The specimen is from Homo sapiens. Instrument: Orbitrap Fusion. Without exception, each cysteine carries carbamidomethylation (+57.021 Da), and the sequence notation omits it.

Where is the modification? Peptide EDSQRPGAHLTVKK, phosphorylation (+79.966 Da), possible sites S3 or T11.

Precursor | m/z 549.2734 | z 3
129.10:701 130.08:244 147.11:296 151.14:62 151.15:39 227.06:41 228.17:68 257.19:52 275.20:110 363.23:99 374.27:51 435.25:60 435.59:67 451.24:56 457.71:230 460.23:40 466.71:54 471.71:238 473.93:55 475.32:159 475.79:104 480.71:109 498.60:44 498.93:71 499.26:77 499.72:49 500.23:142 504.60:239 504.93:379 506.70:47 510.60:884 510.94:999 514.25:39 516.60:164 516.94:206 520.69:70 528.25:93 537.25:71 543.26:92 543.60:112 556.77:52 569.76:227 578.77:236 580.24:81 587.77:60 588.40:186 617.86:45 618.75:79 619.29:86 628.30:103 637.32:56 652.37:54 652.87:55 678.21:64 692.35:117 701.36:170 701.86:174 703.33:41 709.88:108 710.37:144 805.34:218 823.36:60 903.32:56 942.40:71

S3 carries the modification: EDS[Phospho]QRPGAHLTVKK. The modification must be on S3, not on T11, to fit y4 at 475.32, y9++ at 475.79 and y5 at 588.40.

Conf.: almost certain, 99%
Peak labels:
| m/z | ion |
|---|---|
| 129.10 | y1-H2O |
| 130.08 | y1-NH3 |
| 147.11 | y1 |
| 227.06 | b2-H2O |
| 257.19 | y2-H2O |
| 275.20 | y2 |
| 363.23 | y6++ |
| 374.27 | y3 |
| 475.32 | y4 |
| 475.79 | y9++ |
| 480.71 | b9-H3PO4++ |
| 516.60 | parent-H3PO4+++ |
| 516.94 | parent-H3PO4+++ isotope |
| 520.69 | b9-H2O++ |
| 537.25 | b10-H3PO4++ |
| 543.26 | parent-H2O+++ |
| 543.60 | parent-H2O+++ isotope |
| 587.77 | b11-H3PO4++ |
| 588.40 | y5 |
| 617.86 | y11++ |
| 652.37 | y12-H3PO4++ |
| 652.87 | y12-H3PO4++ isotope |
| 678.21 | b5-H2O |
| 701.36 | y12++ |
| 701.86 | y12++ isotope |
| 709.88 | y13-H3PO4++ |
| 823.36 | b8-H3PO4 |
| 903.32 | b8-H2O |